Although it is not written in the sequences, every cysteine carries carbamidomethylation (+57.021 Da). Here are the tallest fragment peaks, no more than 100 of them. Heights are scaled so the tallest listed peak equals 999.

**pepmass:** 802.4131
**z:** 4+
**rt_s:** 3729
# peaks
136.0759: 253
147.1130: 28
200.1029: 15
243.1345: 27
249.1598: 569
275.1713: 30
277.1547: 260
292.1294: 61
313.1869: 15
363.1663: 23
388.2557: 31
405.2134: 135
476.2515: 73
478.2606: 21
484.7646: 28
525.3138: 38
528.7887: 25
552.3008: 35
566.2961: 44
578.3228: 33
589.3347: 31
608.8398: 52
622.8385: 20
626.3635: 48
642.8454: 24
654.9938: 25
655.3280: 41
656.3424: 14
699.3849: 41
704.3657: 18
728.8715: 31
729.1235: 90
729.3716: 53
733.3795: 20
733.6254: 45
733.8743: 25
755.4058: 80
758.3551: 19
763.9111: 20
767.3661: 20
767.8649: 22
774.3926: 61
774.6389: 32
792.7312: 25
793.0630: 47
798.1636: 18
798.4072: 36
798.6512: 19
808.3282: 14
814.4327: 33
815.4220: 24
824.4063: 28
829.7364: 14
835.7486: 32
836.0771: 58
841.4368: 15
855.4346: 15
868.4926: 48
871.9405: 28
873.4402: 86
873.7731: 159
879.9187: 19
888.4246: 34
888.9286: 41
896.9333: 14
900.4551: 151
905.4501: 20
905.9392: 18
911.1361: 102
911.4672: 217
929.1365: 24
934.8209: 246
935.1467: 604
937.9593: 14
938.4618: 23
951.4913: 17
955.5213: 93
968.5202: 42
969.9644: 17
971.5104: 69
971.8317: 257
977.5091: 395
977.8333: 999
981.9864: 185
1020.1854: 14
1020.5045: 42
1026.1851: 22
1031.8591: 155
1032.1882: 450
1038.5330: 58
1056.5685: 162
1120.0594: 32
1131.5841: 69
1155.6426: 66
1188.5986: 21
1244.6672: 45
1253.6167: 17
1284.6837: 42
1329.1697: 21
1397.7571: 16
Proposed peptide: IYQALLEHYLYGDTELEVTSLETHLQK
Conf.: 99%
Theoretical neutral mass: 3205.6183 Da
Error: +1.6 ppm
Protein match: Receptor-type tyrosine-protein phosphatase alpha (PTPRA, P18433)
Position in protein: 494-520
Protein's organism: Homo sapiens
Precursor neutral mass: 3205.623 Da
Annotated peaks: a2 = 249.1598 | y26+++ 13C = 1032.1882 | y25+++ = 977.5091 | b2 = 277.1547 | imm. Y = 136.0759 | y24+++ = 934.8209 | y23+++ 13C = 911.4672 | y17++ = 981.9864 | y9 = 1056.5685 | y22+++ 13C = 873.7731 | y26+++ = 1031.8591 | y16++ = 900.4551 | b3 = 405.2134 | y23+++ = 911.1361 | y8 = 955.5213 | y22+++ = 873.4402 | y6 = 755.4058 | b4 = 476.2515 | b9 = 1131.5841 | y10 = 1155.6426 | int YQ = 292.1294 | y21+++ 13C = 836.0771 | y18++ = 1038.5330 | y5 = 626.3635 | y7 = 868.4926 | y20+++ 13C = 793.0630 | b10 = 1244.6672 | y25++++ 13C = 733.6254 | b9++ = 566.2961 | b8 = 968.5202 | y11 = 1284.6837 | y12++ = 699.3849 | y17+++ 13C = 655.3280 | y4 = 525.3138 | p-NH3++++ 13C = 798.4072 | y14++ = 814.4327 | y10++ = 578.3228 | y21+++ = 835.7486 | y19++ = 1120.0594 | y3 = 388.2557 | b5 = 589.3347 | y2 = 275.1713 | y15++ = 871.9405 | b8++ = 484.7646 | y1 = 147.1130 | int LE = 243.1345 | y25++++ 13C2 = 733.8743 | y17+++ = 654.9938 | y9++ = 528.7887 | y20+++ = 792.7312 | y11++ = 642.8454 | int YQA = 363.1663 | y8++ = 478.2606 | y20++ = 1188.5986 | y13++ = 763.9111 | y25++++ = 733.3795 | b10++ = 622.8385 | p-NH3++++ 13C2 = 798.6512 | b11++ = 704.3657 | p-NH3++++ = 798.1636 | b8-NH3 = 951.4913 | y12 = 1397.7571 | int QAL = 313.1869 | int QA = 200.1029 | b15-NH3++ = 896.9333

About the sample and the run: The sample was prepared from Homo sapiens. Fragmentation used: HCD.